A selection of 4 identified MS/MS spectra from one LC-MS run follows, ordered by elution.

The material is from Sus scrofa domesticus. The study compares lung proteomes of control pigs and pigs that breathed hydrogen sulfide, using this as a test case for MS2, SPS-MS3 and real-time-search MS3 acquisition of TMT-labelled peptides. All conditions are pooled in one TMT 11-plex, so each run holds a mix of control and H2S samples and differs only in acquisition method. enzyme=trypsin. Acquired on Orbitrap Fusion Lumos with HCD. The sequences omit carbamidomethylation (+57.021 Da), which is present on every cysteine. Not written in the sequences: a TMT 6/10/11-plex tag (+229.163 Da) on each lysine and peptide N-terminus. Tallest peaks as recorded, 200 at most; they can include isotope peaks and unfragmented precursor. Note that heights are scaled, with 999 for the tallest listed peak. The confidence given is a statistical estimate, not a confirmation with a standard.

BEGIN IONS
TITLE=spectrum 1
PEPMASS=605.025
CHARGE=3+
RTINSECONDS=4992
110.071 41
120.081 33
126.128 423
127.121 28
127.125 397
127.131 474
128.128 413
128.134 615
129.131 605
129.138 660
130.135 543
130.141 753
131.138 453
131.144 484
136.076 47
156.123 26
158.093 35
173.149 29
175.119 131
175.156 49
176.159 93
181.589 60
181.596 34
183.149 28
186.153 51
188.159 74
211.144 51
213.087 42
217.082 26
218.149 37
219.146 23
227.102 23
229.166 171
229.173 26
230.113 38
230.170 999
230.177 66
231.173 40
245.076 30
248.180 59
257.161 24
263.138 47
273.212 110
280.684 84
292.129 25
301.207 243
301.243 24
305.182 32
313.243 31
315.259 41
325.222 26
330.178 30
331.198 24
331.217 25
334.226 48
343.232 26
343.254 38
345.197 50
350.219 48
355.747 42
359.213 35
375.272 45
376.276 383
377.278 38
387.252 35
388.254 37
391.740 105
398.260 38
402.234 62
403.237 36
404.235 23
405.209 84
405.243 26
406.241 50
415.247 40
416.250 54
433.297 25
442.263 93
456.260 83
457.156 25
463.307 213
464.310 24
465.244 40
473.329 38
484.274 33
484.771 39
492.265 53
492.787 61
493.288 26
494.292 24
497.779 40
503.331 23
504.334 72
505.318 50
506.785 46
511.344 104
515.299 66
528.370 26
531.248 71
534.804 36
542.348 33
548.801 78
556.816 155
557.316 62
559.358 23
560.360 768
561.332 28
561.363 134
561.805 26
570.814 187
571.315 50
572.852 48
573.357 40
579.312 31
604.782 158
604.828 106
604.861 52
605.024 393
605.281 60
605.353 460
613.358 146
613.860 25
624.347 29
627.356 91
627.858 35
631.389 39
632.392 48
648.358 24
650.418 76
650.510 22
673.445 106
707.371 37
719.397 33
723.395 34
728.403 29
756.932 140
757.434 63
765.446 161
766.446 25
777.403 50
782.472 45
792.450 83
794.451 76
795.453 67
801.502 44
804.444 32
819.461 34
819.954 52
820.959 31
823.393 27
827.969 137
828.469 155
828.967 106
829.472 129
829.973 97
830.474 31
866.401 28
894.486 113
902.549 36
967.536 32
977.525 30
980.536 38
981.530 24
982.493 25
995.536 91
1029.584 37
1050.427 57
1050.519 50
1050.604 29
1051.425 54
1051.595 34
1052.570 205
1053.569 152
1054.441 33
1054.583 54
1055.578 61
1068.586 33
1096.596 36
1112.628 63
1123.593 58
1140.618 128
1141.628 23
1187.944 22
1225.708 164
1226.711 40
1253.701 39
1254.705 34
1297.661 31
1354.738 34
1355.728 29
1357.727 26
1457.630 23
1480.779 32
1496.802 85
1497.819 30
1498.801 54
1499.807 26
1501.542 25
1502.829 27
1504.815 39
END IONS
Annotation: tag ion 230.170, y3 560.360, reporter 130.141, reporter 129.138, reporter 128.134, reporter 129.131, reporter 130.135, reporter 131.144, reporter 127.131, precursor³⁺ M+1 605.353, reporter 131.138, reporter 126.128, reporter 128.128, reporter 127.125, precursor³⁺ 605.024, y1 376.276, b1 301.207, y2 463.307, b8²⁺ 570.814, a9 1225.708, b5-NH3 765.446, y11²⁺ 756.932, y3 M+1 561.363, b8 1140.618, b6-NH3 894.486, a1 273.212, y4 673.445, b5²⁺ 391.740, b3 511.344, b9²⁺ 627.356, b7-NH3 995.536, y3²⁺ 280.684, b6²⁺ 456.260, b4-NH3 650.418, y11²⁺ M+1 757.434, a8 1112.628, b8-NH3 1123.593, b8²⁺ M+1 571.315, b4²⁺ 334.226, b7²⁺ 506.785, b5 782.472, y5 801.502, tag ion M+1 231.173, a9 M+1 1226.711, b7-H2O²⁺ 497.779, b9 1253.701, b2 398.260, y1 M+1 377.278, y6 902.549, b9²⁺ M+1 627.858, b9 M+1 1254.705, b11²⁺ 719.397, y3-H2O 542.348, reporter 127.121, b4-H2O²⁺ 325.222, b8-H2O²⁺ 561.805, b5-NH3 M+1 766.446, y2 M+1 464.310, b8 M+1 1141.628
Top candidate: APLRDETQLPSK
Assignment confidence: very strong
Next best: none close
Explained intensity: 63% | Backbone bonds with an ion: 11 of 11

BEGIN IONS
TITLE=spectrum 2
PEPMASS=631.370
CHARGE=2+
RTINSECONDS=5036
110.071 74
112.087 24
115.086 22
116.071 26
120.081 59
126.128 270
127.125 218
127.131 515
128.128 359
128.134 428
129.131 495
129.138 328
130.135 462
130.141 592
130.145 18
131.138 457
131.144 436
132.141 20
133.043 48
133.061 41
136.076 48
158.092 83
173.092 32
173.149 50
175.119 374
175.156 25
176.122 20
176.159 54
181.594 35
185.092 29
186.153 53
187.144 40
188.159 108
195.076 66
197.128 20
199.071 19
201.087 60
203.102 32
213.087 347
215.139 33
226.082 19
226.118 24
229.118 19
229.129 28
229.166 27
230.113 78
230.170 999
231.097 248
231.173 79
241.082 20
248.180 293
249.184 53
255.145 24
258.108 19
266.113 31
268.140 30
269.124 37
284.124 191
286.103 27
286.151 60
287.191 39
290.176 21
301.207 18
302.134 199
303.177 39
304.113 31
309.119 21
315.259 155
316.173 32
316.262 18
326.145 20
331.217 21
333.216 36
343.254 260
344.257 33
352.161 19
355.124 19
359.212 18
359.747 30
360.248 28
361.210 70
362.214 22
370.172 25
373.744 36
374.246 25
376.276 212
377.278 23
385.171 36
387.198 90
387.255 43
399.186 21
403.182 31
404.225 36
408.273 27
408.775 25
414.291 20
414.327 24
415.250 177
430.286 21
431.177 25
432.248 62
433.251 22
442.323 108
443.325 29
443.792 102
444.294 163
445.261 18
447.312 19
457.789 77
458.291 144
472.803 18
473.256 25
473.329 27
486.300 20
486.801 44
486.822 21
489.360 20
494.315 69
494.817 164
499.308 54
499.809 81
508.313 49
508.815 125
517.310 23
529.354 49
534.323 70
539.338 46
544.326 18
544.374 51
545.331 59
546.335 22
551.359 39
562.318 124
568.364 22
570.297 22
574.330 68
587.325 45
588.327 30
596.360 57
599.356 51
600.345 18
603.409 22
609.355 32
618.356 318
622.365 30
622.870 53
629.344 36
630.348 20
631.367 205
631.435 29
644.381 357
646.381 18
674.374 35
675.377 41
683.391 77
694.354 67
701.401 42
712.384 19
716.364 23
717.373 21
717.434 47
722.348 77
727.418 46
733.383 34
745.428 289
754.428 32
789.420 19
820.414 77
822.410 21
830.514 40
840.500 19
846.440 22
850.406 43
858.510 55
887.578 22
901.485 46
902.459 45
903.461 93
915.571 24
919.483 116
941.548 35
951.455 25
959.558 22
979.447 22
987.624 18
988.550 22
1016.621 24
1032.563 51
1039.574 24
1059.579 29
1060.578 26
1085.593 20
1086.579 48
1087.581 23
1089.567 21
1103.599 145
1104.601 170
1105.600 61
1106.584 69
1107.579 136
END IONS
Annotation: tag ion 230.170, reporter 130.141, reporter 127.131, reporter 129.131, reporter 130.135, reporter 131.138, reporter 131.144, reporter 128.134, y1 175.119, reporter 128.128, b4 644.381, reporter 129.138, y5 618.356, b5 745.428, reporter 126.128, b1 343.254, reporter 127.125, precursor²⁺ 631.367, internal-VSD 302.134, internal-VSD-H2O 284.124, a1 315.259, y8 919.483, b2 442.323, y3-NH3 387.198, y1-NH3 158.092, tag ion M+1 231.173, y7 820.414, y2-NH3 286.151, b6 858.510, b3 529.354, a5 717.434, b5-H2O 727.418, y8-NH3 902.459, a6 830.514, y2 303.177, y3 404.225, b7-H2O 941.548, y6 733.383, b1 M+1 344.257, internal-SDT 304.113, internal-VSDT 403.182, precursor-H2O²⁺ 622.365, b2 M+1 443.325, internal-SDT-H2O 286.103, a2 414.327, immonium R-NH3 112.087, y4 517.310, b7 959.558, y1 M+1 176.122, reporter M+1 132.141, b6-H2O 840.500, y5-H2O 600.345, a1 M+1 316.262, reporter 130.145
Top candidate: LVSDTITQR
Assignment confidence: very strong
Next best: none close
Explained intensity: 56% | Backbone bonds with an ion: 8 of 8
Looks chimeric with: GQFCQECASGYK/3 at m/z 631.64, with y1 376.276, b2 415.250, y2 539.338, b3 562.318, y3 596.360, y4 683.391, b4 722.348, y5 754.428, b5 850.406, b6 979.447

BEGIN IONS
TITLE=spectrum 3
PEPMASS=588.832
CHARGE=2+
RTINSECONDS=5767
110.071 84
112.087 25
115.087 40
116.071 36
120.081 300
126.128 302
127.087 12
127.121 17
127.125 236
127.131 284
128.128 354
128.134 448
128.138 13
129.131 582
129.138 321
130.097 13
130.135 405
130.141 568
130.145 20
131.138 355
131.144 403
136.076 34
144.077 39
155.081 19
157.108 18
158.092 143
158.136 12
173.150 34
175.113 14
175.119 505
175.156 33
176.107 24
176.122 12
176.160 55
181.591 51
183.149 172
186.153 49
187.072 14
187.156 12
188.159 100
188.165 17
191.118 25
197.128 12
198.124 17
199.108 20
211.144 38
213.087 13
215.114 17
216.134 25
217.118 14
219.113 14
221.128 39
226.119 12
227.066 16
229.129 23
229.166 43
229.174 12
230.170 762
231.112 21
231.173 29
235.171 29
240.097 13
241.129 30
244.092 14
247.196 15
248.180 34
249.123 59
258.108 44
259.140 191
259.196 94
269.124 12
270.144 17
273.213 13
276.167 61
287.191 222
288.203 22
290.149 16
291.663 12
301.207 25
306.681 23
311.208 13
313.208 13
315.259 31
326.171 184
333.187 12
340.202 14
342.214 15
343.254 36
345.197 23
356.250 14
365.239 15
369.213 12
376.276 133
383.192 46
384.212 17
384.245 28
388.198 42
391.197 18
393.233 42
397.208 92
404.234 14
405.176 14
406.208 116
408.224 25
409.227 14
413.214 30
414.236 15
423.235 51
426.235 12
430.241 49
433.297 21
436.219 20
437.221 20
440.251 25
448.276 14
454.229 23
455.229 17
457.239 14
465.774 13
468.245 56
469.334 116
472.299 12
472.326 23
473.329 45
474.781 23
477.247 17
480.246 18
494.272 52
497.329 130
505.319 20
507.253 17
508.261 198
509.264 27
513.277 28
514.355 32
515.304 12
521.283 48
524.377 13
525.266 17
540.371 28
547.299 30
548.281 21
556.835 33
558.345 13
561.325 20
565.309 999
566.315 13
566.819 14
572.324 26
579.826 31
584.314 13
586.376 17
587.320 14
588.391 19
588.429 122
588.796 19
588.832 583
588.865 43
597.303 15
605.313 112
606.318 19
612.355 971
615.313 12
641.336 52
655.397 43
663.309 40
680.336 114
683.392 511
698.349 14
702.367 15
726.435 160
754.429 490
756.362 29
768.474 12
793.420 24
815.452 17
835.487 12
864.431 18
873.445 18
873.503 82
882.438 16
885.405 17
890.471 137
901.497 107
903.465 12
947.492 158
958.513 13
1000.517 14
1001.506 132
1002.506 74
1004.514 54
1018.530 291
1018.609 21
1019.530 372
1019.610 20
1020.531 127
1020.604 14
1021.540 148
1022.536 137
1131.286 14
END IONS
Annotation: y5 565.309, b4 612.355, tag ion 230.170, precursor²⁺ 588.832, reporter 129.131, reporter 130.141, b5 683.392, y1 175.119, b6 754.429, reporter 128.134, reporter 130.135, reporter 131.144, reporter 131.138, reporter 128.128, reporter 129.138, reporter 126.128, immonium F 120.081, reporter 127.131, reporter 127.125, b1 287.191, y2-NH3 259.140, internal-PID 326.171, internal-PI-CO 183.149, a6 726.435, y1-NH3 158.092, y8 890.471, b3 497.329, y3-NH3 406.208, a3 469.334, y6 680.336, b7 901.497, a1 259.196, internal-PIDA 397.208, a7 873.503, y2 276.167, internal-FT 249.123, internal-PIDAA 468.245, y4 494.272, y3 423.235, internal-DAA 258.108, a5 655.397, y6-NH3 663.309, internal-FT-CO 221.128, internal-PI 211.144, precursor-H2O²⁺ 579.826, y5-H2O 547.299, tag ion M+1 231.173, b2 384.245, internal-AF-CO 191.118, immonium R-NH3 112.087, y7 793.420, internal-FT-H2O 231.112, y5-NH3 548.281, reporter 130.145, y8-NH3 873.445, internal-AAFT 391.197, y1-H2O 157.108, reporter 127.121, y4-NH3 477.247, internal-AAF 290.149, a2 356.250, internal-DAAF 405.176, internal-DA 187.072, internal-AF 219.113, y5 M+1 566.315, reporter 128.138, y1 M+1 176.122, internal-PIDAAF 615.313
Top candidate: GPIDAAFTR
Assignment confidence: very strong
Next best: none close
Explained intensity: 72% | Backbone bonds with an ion: 8 of 8

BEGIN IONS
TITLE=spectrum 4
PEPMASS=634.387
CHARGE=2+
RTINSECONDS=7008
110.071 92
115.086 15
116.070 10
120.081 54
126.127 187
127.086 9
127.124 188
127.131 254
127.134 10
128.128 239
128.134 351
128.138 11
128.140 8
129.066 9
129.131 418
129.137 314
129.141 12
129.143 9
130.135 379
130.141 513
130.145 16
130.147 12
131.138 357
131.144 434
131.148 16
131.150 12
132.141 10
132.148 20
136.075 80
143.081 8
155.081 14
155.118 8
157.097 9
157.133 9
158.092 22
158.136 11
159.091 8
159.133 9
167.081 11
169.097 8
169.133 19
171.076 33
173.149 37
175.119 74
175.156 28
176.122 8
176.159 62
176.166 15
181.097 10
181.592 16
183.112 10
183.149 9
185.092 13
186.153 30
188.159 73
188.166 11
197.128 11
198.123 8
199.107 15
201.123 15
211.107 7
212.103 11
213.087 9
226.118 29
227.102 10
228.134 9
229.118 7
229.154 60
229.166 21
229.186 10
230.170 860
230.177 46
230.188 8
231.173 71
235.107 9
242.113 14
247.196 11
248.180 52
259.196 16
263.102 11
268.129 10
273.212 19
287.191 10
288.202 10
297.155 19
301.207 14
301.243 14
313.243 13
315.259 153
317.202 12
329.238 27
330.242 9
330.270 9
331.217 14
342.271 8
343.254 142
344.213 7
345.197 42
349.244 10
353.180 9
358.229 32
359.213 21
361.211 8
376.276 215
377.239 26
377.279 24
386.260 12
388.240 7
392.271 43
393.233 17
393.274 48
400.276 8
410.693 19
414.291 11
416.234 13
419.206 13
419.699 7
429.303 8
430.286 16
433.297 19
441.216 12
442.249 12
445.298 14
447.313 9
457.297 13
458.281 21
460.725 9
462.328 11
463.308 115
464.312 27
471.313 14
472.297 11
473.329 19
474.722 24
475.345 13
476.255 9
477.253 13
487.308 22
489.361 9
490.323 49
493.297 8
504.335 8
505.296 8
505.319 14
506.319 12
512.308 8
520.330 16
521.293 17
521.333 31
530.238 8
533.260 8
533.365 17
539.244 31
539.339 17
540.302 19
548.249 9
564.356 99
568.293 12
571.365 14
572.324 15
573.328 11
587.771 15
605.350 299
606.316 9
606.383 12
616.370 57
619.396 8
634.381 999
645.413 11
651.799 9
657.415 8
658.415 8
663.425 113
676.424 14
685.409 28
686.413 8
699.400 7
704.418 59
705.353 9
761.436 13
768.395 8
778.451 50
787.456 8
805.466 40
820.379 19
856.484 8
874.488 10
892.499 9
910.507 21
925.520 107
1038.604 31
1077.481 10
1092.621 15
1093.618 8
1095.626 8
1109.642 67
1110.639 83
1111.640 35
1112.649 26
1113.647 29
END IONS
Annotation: tag ion 230.170, reporter 130.141, reporter 131.144, reporter 129.131, reporter 130.135, reporter 131.138, reporter 128.134, reporter 129.137, b3 605.350, reporter 127.131, reporter 128.128, y1 376.276, reporter 127.124, reporter 126.127, a1 315.259, b1 343.254, y2 463.308, y4 663.425, y6 925.520, y3 564.356, tag ion M+1 231.173, b4 704.418, immonium F 120.081, y5 778.451, b2 490.323, b5 805.466, y2 M+1 464.312, y1 M+1 377.279, reporter 130.145, reporter 131.148, a4 676.424, y2-H2O 445.298, reporter 129.141, reporter 131.150, reporter 130.147, y4-H2O 645.413, reporter 128.138, a2 462.328, reporter 127.134, b6-H2O 874.488, b6 892.499, reporter 129.143, reporter 128.140, b5-H2O 787.456
Top candidate: IFDVTSK
Assignment confidence: very strong
Next best: none close
Explained intensity: 62% | Backbone bonds with an ion: 6 of 6